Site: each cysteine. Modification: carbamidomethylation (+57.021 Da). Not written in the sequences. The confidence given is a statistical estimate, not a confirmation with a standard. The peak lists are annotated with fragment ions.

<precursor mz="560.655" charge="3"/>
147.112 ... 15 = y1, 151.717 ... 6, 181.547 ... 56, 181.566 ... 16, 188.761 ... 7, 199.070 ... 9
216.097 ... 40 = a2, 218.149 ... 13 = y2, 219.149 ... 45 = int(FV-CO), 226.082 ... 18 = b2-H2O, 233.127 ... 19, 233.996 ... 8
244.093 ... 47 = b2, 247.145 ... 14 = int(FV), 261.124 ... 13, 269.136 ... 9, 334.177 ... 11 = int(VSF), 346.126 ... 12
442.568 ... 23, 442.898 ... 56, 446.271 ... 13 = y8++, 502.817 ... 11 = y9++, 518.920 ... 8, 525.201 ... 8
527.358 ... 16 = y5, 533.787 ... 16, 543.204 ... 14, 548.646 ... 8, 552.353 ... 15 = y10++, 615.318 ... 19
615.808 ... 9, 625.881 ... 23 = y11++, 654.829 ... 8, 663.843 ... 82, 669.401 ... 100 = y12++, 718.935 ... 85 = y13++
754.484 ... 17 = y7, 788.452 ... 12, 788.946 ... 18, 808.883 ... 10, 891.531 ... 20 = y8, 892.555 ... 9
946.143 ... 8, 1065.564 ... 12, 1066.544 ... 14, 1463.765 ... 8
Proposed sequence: NEVSFVIHNLPVLAK
Confidence: confident
Calculated monoisotopic mass: 1678.9406 Da | From protein: Selenide, water dikinase 1 (Sephs1, Q8BH69) | Organism: Mus musculus | Neutral mass: 1678.943 Da

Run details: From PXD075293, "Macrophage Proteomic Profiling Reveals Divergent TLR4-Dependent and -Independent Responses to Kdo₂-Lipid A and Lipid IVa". organism=Mus musculus. Sample conditions: strain: immortalized bone-marrow-derived macrophages (iBMDM); material: cells; genotype: wild type; treatment: Pam3CSK4 priming then transfected Kdo2-lipid A (double stimulation); time: 6 h priming then 24 h transfection. The protease used was trypsin. The measurements used LTQ Orbitrap Elite as the mass spectrometer and HCD for fragmentation.